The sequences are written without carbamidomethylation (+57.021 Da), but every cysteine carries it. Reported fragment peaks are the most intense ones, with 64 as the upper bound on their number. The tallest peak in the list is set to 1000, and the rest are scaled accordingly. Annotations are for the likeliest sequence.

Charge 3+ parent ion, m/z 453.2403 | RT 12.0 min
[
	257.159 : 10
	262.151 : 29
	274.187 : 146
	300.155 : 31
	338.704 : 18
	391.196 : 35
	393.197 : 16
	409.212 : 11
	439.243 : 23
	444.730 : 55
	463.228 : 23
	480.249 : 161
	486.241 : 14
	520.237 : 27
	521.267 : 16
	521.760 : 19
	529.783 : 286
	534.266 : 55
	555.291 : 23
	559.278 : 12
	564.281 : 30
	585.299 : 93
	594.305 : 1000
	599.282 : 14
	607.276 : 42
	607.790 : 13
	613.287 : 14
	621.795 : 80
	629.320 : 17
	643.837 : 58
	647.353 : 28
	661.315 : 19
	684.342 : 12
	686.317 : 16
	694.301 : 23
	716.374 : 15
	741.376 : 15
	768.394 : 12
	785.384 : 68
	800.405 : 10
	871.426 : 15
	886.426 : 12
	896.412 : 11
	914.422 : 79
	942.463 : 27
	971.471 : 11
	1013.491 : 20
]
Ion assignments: {"274.187": "y2 +VR", "661.315": "y5 +EEE", "409.212": "y6^2+ +R", "444.730": "y7^2+ +A", "480.249": "y8^2+ +A", "529.783": "y9^2+ +V", "594.305": "y10^2+ +E", "643.837": "y11^2+ +V", "300.155": "b3 +AVE", "257.159": "y2-NH3", "871.426": "y7-NH3", "942.463": "y8-NH3", "521.267": "y9-NH3^2+", "585.299": "y10-H2O^2+"}
Match: AVEVAAREEEVR [0.99]
Mods: none | Mass error: -0.5 ppm | Explained intensity: 70% | Backbone bonds with an ion: 8 of 11 | Order not shown by the fragments: V11-R12

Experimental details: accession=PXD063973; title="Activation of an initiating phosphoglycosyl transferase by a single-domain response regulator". The sample comes from Myxococcus xanthus DK 1622. Recorded for this sample: strain: DK1622 background; material: cells. Proteins were subjected to digestion with trypsin. MS/MS on Orbitrap Exploris 480, fragmentation by HCD.